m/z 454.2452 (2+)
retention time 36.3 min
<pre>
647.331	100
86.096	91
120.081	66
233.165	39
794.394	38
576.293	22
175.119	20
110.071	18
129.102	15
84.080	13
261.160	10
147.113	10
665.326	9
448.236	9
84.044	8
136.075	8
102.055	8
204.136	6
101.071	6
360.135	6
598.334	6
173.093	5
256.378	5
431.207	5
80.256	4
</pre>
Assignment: LFAQC(cam)IR
Estimated confidence: 99%
Modifications: carbamidomethylation on C5
Formula: C40H66N12O10S
Intensity explained: 80%
Protein: AP2 domain transcription factor AP2IX-8 (AP2IX8, S8EVH8)
Residues: 1676-1682
Precursor neutral mass: 906.476 Da
Stretches of unproven order: C5-I6
Identified fragments: 647.33 = y5; 86.10 = immonium L/I; 120.08 = immonium F; 233.17 = a2; 794.39 = y6; 576.29 = y4; 175.12 = y1; 261.16 = b2; 448.24 = y3; 84.04 = immonium Q-NH3; 101.07 = immonium Q; 360.14 = internal AQC(cam); 431.21 = y3-NH3

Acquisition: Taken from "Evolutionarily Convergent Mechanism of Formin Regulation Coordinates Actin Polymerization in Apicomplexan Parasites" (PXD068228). Origin (species): Toxoplasma gondii ME49. Conditions of this sample: strain: ME49; extract: in-gel tryptic digest. The sample was digested using trypsin. For these measurements the instrument was Orbitrap Eclipse.